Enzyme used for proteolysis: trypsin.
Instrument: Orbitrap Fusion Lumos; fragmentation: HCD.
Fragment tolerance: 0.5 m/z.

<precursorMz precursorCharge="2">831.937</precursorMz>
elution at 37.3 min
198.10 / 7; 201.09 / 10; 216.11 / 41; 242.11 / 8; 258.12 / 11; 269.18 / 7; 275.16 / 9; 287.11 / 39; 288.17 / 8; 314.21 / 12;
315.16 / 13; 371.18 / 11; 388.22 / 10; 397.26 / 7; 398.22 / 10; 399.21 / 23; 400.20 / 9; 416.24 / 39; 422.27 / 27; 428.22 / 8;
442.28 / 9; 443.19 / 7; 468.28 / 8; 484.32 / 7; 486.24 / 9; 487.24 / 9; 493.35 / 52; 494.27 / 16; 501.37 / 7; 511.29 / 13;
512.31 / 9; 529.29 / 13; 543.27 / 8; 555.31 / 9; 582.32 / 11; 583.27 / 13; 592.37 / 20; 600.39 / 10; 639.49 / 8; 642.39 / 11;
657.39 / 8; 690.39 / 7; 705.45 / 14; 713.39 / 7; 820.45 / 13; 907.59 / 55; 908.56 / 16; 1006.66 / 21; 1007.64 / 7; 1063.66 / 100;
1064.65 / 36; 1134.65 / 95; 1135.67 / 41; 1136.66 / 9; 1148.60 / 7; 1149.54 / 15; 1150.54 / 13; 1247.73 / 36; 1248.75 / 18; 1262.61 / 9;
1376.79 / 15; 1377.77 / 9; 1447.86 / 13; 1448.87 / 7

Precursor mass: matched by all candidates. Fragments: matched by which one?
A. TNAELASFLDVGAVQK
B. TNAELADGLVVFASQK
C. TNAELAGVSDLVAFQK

C = TNAELAGVSDLVAFQK. How many b and y ions match? 11 for A, 11 for B and 19 for C.

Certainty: almost certain, 99%
Marked peaks: [(198.10, "b2-H2O"), (216.11, "b2"), (258.12, "y2-NH3"), (269.18, "b3-H2O"), (275.16, "y2"), (287.11, "b3"), (388.22, "a4"), (398.22, "b4-H2O"), (399.21, "b4-NH3"), (400.20, "b4-NH3 13C"), (416.24, "b4"), (422.27, "y3"), (493.35, "y4"), (494.27, "y4 13C"), (501.37, "a5"), (511.29, "b5-H2O"), (529.29, "b5"), (582.32, "b6-H2O"), (583.27, "b6-NH3"), (592.37, "y5"), (600.39, "b6"), (639.49, "b7-H2O"), (657.39, "b7"), (705.45, "y6"), (820.45, "y7"), (907.59, "y8"), (908.56, "y8 13C"), (1006.66, "y9"), (1007.64, "y9 13C"), (1063.66, "y10"), (1064.65, "y10 13C"), (1134.65, "y11"), (1135.67, "y11 13C"), (1247.73, "y12"), (1248.75, "y12 13C"), (1376.79, "y13"), (1377.77, "y13 13C"), (1447.86, "y14"), (1448.87, "y14 13C")]